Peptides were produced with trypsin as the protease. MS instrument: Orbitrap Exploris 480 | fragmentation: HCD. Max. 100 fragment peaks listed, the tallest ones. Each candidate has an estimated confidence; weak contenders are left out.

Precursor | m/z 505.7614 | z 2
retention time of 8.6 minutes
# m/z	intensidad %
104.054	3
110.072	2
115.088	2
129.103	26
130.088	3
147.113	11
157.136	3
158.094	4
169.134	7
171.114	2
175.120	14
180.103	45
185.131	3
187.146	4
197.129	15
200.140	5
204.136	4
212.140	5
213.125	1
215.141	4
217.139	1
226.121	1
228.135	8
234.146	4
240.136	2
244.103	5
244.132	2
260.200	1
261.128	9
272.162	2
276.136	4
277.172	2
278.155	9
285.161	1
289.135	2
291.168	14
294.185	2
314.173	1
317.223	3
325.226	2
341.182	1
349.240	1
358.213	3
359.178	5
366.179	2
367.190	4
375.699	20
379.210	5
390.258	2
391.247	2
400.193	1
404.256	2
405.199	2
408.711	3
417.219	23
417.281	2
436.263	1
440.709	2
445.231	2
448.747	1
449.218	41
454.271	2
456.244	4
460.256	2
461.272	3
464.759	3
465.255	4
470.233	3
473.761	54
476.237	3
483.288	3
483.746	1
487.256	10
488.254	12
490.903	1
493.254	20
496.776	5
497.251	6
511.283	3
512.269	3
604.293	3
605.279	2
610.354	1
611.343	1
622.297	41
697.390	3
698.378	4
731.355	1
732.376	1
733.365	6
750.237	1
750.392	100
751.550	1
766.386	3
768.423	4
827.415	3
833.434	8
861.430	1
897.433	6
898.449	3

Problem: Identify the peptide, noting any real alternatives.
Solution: LM(+15.99)KENGFR
Probability: 99%

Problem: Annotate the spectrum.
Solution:
  750.39 y6
  473.76 parent-CH4SO++
  622.30 y5
  449.22 y7++
  417.22 y7-CH4SO++
  493.25 y4
  375.70 y6++
  197.13 b2-CH4SO
  175.12 y1
  261.13 b2
  833.43 y7-CH4SO
  497.25 parent-NH3++
  897.43 y7
  733.37 y6-NH3
  379.21 y3
  276.14 int. M(+15.99)K
  367.19 y6-NH3++
  158.09 y1-NH3
  104.05 immonium M
  440.71 y7-NH3++
  454.27 b4-CH4SO
  325.23 b3-CH4SO
  732.38 y6-H2O

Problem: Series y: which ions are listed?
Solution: y1, y3, y4, y5, y6 and y7.